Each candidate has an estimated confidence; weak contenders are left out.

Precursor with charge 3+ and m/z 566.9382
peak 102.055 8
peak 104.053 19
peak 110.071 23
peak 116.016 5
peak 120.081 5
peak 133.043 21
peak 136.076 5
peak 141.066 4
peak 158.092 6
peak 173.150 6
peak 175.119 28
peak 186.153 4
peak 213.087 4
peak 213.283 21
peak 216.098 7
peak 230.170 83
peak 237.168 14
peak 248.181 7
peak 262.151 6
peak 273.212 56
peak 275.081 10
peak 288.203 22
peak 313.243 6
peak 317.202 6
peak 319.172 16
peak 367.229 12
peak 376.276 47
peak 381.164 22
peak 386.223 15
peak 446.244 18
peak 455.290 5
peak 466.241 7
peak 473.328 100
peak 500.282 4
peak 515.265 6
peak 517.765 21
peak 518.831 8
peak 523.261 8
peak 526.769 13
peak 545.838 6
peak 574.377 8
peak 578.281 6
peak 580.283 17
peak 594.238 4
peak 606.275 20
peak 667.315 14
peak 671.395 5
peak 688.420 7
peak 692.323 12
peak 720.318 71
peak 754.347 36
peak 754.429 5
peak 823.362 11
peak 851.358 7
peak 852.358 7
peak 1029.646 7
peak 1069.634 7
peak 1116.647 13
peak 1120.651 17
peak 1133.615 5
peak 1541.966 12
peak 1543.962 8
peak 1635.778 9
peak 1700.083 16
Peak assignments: y1 +K[+229.1629] 376.276, y2 +P 473.328, y2(2+) 237.168, y3 +T 574.377, y4 +N 688.420, b1 +[+229.1629]-S 317.202, b2 +E 446.244, b3 +C[+57.0215] 606.275, b4 +N 720.318, b5 +M 851.358, y4-NH3 671.395, a3 578.281, a4 692.323, a5 823.362, imm. E 102.055, imm. M 104.053, imm. C(cam) 133.043, intact tag 230.170, b5 iso1 852.358
Proposed peptide: [+229.1629]-SEC[+57.0215]NMC[+57.0215]NTPK[+229.1629] [secure, 99%]
Mods: a TMT 6/10/11-plex tag on the N-terminus, carbamidomethylation on C3, carbamidomethylation on C6 and a TMT 6/10/11-plex tag on K10; Theoretical neutral mass: 1697.7941 Da; Mass error: -0.8 ppm; Intensity explained: 46%; Bond coverage: 9 of 9; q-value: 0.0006; Protein: Zinc finger Ran-binding domain-containing protein 2 (ZRANB2, O95218); Protein positions: 83-92; Taxon: Homo sapiens; Neutral mass: 1697.793 Da

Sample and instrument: Material from Homo sapiens was analysed. Protease for the digest: trypsin. Acquisition instrument: Q Exactive HF-X. Fragment m/z values are singly charged equivalents where a charge could be assigned, and as recorded otherwise.